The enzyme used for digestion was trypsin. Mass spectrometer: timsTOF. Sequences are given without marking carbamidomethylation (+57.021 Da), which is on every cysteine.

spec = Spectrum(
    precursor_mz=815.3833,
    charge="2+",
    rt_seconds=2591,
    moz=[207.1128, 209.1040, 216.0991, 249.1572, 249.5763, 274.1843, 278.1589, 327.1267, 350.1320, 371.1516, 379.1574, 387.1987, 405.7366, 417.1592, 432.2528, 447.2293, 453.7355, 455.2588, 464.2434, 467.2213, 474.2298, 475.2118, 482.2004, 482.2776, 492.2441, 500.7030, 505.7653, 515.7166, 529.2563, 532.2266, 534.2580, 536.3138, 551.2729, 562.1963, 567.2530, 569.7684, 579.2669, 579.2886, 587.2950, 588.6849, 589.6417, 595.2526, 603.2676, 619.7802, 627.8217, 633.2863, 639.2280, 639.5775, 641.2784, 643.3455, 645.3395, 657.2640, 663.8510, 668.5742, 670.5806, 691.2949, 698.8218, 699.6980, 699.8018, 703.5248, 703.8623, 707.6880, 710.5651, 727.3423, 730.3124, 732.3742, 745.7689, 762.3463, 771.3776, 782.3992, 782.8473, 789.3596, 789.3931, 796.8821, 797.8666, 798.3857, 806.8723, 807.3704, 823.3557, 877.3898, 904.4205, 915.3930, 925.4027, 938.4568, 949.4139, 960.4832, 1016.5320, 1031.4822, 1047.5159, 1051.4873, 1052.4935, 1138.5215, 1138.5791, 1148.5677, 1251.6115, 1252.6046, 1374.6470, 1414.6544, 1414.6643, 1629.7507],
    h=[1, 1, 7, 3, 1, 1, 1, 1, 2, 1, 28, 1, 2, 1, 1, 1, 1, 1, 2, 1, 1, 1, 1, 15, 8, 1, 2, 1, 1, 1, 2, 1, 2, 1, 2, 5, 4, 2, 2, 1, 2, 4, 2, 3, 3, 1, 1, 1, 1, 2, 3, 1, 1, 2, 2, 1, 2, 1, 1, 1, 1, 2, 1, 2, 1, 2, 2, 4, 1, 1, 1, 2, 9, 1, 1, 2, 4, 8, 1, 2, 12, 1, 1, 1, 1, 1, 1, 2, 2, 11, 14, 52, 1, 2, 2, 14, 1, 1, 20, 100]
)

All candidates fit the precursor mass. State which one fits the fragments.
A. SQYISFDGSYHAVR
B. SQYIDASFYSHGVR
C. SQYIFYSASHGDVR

Best fit: A
The b and y ions that match come to 15 for A, 8 for B and 8 for C.

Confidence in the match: confident, 99%
Peak annotations: 216.0991 -> b2+; 274.1843 -> y2+; 350.1320 -> int. SFD; 379.1574 -> b3+; 464.2434 -> a4+; 474.2298 -> b4-H2O+; 475.2118 -> b4-NH3+; 482.2776 -> y4+; 492.2441 -> b4+; 569.7684 -> y10++; 579.2669 -> b5+; 645.3395 -> y5+; 698.8218 -> y12-H2O++; 732.3742 -> y6+; 771.3776 -> y7-H2O+; 789.3931 -> y7+; 806.8723 -> p-NH3++; 807.3704 -> p-NH3++ isotope; 823.3557 -> b7-H2O+; 904.4205 -> y8+; 1051.4873 -> y9+; 1138.5215 -> y10+; 1251.6115 -> y11+; 1414.6643 -> y12+; 1629.7507 -> p+